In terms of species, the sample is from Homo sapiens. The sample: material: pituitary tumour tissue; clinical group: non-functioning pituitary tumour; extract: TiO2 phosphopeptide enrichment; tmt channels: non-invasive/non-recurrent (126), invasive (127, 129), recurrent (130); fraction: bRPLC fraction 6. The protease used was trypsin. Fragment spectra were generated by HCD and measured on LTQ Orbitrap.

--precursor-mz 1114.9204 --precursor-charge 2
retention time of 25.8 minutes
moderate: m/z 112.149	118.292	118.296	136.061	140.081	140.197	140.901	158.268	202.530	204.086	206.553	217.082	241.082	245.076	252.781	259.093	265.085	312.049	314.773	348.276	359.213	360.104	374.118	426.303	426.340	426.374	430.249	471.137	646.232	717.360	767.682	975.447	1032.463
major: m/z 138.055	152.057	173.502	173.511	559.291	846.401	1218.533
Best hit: [+229.1629]-EAEGTEEGGEEEDDEEMD
ID confidence: 99%
Modifications: a TMT 6/10/11-plex tag on the N-terminus
Theoretical neutral mass: 2227.8273 Da
Precursor mass error: -0.5 ppm
Bonds covered: 9 of 17
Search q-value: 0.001
Protein match: Neurosecretory protein VGF (VGF, O15240)
Neutral mass: 2227.826 Da
Termini: one end was not made by the enzyme
Order not shown by the fragments: G4-T5, G9-E10, E11-E16, M17-D18
Fragment annotation:
265.085: y2
359.213: b1
360.104: EDD internal
374.118: EED internal
430.249: b2
559.291: b3
717.360: b5
846.401: b6
975.447: b7
1032.463: b8
1218.533: b10